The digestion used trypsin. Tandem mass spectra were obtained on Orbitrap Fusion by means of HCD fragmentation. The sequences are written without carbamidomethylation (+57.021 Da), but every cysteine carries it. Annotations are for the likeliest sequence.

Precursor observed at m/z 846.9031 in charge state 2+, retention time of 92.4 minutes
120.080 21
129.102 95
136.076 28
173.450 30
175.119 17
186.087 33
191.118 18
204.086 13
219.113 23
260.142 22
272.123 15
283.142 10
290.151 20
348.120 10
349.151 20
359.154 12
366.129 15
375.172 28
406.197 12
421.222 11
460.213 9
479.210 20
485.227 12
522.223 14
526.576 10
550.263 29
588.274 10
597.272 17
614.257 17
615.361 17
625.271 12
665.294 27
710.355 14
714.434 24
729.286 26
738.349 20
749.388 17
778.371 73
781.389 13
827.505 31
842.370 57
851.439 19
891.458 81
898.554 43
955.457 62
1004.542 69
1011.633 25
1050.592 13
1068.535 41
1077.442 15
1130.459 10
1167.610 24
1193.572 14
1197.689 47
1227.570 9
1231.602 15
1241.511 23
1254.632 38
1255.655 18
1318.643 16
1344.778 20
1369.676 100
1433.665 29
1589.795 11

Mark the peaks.
* 175.119 = y1+ +R
* 485.227 = y3+ +YM(ox)
* 614.257 = y4+ +E
* 729.286 = y5+ +D
* 842.370 = y6+ +L
* 955.457 = y7+ +I
* 1068.535 = y8+ +L
* 1231.602 = y9+ +Y
* 1318.643 = y10+ +S
* 1433.665 = y11+ +D
* 781.389 = y12++ +K
* 260.142 = b2+ +MK
* 375.172 = b3+ +D
* 625.271 = b5+ +SY
* 738.349 = b6+ +L
* 851.439 = b7+ +I
* 421.222 = y3-CH4SO+
* 550.263 = y4-CH4SO+
* 665.294 = y5-CH4SO+
* 778.371 = y6-CH4SO+
* 891.458 = y7-CH4SO+
* 1004.542 = y8-CH4SO+
* 1167.610 = y9-CH4SO+
* 1254.632 = y10-CH4SO+
* 749.388 = y12-CH4SO++
* 597.272 = a5+
* 710.355 = a6+
* 348.120 = int DSY-H2O
* 366.129 = int DSY
* 479.210 = int DSYL
* 136.076 = imm Y

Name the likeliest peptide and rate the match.
MKDSYLILDEYM(ox)R (0.99)

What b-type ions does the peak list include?
b2, b3, b5, b6 and b7.

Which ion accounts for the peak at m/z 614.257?
Identity of m/z 614.257: y4+ - the last 4 residues (EYMR), charge 1+.

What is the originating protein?
S-adenosylmethionine-dependent nucleotide dehydratase RSAD2 (RSAD2, Q8WXG1), residues 297 to 309.